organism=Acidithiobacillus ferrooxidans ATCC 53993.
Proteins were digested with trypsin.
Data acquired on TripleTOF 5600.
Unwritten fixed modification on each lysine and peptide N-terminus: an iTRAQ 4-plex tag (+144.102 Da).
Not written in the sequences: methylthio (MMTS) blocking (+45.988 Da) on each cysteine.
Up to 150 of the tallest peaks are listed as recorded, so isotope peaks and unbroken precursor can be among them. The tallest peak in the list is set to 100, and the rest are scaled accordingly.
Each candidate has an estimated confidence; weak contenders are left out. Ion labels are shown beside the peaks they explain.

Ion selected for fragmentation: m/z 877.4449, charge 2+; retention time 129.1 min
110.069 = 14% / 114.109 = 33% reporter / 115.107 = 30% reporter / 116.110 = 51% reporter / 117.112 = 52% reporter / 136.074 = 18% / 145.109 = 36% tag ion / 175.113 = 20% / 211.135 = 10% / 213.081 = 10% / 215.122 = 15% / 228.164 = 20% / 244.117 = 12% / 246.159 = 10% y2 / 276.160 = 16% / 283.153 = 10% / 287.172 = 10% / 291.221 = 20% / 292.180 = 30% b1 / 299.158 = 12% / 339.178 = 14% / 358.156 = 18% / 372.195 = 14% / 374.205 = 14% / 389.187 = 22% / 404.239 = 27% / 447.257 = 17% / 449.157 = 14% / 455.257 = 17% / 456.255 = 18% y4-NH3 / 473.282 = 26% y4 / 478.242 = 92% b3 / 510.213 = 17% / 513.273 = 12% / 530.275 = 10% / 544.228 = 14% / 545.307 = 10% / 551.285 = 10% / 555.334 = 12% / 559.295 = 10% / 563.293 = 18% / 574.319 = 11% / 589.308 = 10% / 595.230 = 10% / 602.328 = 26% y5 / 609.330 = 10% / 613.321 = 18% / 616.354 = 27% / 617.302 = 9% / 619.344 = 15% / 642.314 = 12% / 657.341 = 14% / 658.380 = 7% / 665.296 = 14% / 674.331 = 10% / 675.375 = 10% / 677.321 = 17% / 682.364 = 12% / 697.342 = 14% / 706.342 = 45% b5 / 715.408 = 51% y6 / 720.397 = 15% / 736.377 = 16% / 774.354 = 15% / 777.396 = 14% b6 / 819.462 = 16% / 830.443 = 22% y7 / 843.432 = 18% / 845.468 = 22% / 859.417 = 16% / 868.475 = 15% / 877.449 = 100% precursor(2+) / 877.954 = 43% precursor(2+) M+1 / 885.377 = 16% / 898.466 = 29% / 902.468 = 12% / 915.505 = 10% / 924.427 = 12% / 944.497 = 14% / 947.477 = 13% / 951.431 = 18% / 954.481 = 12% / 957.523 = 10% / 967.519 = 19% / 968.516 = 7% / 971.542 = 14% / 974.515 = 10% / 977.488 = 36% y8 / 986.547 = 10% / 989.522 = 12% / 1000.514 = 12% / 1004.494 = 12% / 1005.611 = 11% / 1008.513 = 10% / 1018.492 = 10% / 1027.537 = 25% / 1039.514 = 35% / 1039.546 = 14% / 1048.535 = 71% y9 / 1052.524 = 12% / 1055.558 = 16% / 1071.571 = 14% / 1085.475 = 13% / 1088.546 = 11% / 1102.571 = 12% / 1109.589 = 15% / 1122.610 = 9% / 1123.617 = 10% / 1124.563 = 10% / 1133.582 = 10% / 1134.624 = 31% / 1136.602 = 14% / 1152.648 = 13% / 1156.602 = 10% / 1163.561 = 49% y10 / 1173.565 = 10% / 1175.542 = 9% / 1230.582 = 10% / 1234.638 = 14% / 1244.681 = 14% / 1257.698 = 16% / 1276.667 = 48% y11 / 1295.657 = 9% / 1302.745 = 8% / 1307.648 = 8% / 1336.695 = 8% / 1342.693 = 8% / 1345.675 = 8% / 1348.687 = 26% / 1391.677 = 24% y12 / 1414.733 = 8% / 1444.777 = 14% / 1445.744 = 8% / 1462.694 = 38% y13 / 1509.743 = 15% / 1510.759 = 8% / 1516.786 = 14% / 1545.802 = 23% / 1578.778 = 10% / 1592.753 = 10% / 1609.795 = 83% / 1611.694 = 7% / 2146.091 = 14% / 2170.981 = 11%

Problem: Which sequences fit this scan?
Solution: FADIDAFDIEVQAR [very strong]

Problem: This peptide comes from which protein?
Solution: Malate dehydrogenase (DN052_04360, A0A2W1K5N7), residues 106 to 119 (shared; other genes: 1).